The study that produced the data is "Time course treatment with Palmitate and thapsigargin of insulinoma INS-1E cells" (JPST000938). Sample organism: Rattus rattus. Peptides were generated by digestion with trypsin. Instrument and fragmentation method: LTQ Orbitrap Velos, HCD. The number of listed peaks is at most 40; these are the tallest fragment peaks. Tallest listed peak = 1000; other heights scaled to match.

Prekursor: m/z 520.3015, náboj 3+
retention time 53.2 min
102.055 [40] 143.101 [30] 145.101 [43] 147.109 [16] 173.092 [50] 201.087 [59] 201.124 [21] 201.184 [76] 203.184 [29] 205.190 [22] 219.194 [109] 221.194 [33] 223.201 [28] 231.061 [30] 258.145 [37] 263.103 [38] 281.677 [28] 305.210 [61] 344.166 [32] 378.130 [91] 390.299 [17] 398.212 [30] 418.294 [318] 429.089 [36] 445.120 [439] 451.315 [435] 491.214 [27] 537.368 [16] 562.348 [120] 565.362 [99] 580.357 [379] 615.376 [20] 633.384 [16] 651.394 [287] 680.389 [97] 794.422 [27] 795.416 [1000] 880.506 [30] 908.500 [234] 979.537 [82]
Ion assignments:
451.315,y1 +K(+304.21)
580.357,y2 +E
651.394,y3 +A
418.294,b1 +(+304.21)-L
565.362,b2 +F
680.389,b3 +D
795.416,b4 +D
908.500,b5 +L
979.537,b6 +A
562.348,y2-H2O
281.677,y2-H2O++
633.384,y3-H2O
390.299,a1
537.368,a2
880.506,a5
173.092,internal AE-CO
201.087,internal AE
231.061,internal DD
263.103,internal FD
378.130,internal FDD
491.214,internal FDDL
102.055,imm(E)
305.210,tag ion
Peptide call: (+304.21)-LFDDLAEK(+304.21) - 0.99
Calculated mass: 1557.8864 Da | Precursor error: -2.4 ppm | Backbone bonds with an ion: 7 of 7 | Precursor neutral mass: 1557.883 Da